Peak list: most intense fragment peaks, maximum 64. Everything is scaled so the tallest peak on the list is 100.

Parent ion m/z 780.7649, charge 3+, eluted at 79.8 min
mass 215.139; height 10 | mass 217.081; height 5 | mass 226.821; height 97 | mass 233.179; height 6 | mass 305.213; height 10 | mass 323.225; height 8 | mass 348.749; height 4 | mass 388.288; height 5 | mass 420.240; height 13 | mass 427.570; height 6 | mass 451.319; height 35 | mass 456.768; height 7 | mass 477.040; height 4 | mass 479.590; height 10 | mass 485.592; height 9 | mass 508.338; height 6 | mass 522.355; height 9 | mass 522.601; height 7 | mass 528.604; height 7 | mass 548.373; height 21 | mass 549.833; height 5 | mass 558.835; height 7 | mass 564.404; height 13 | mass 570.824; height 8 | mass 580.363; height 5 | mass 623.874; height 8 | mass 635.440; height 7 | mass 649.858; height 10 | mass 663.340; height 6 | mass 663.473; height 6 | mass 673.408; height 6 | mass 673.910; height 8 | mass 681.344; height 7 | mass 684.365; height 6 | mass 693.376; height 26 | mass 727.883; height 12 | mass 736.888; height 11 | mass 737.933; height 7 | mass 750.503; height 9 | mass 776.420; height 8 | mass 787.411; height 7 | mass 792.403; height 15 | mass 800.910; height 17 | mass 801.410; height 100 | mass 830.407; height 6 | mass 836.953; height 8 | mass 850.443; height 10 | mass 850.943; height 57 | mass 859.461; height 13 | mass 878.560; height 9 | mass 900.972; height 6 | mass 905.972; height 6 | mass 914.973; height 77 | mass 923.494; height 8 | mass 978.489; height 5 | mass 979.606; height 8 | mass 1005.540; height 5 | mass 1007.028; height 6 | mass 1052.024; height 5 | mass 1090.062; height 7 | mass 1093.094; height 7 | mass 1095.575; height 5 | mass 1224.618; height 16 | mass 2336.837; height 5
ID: [TMTpro]-DGWLFTAEHTQSVLK[TMTpro]
Confidence in the match: firm, 99%
Modifications: a TMTpro tag on the N-terminus and a TMTpro tag on K15 | Formula: C95[13C]14H168N22[15N]4O30 | Calculated mass: 2339.2771 Da | Mass error: -1.8 ppm | Explained intensity: 20%
Fragment assignments: 305.213: cleaved tag, 420.240: b1, 451.319: y1, 549.833: y7-18^2, 558.835: y7^2, 564.404: y2, 663.340: b3, 663.473: y3, 681.344: b9^2, 750.503: y4, 776.420: b4, 830.407: b12-18^2, 878.560: y5, 923.494: b5, 979.606: y6, 1095.575: b7, 1224.618: b8

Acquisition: Protease for the digest: trypsin. Measured on Orbitrap Fusion Lumos.